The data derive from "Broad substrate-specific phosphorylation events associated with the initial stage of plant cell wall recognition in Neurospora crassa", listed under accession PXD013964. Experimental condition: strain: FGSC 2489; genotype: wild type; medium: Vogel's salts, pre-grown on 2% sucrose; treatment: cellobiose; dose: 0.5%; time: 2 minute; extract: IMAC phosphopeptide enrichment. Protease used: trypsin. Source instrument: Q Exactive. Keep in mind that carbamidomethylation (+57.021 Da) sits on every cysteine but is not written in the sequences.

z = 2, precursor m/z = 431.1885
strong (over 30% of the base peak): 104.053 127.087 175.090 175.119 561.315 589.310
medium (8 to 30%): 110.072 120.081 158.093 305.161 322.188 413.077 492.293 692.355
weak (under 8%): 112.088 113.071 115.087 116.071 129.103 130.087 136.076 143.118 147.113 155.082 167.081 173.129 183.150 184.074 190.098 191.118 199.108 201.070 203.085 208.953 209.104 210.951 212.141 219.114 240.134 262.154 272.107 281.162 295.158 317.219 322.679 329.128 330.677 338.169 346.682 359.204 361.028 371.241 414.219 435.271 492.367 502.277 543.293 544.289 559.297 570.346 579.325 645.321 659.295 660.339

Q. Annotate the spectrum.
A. 175.119 y1, 322.188 y2, 435.271 y3, 492.293 y4, 659.295 y5, 203.085 b2, 158.093 y1-NH3, 305.161 y2-NH3, 561.315 y5-H3PO4, 281.162 y5-H3PO4^2+, 692.355 y6-H3PO4, 346.682 y6-H3PO4^2+, 272.107 b3-H3PO4, 329.128 b4-H3PO4, 175.090 a2, 104.053 imm M, 112.088 imm R-NH3, 120.081 imm F

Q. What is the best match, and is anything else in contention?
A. AMS(+79.97)GIFR [almost certain]

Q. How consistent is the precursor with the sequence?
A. A theoretical m/z of 431.1881 puts the error at +1.0 ppm.

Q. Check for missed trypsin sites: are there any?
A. None.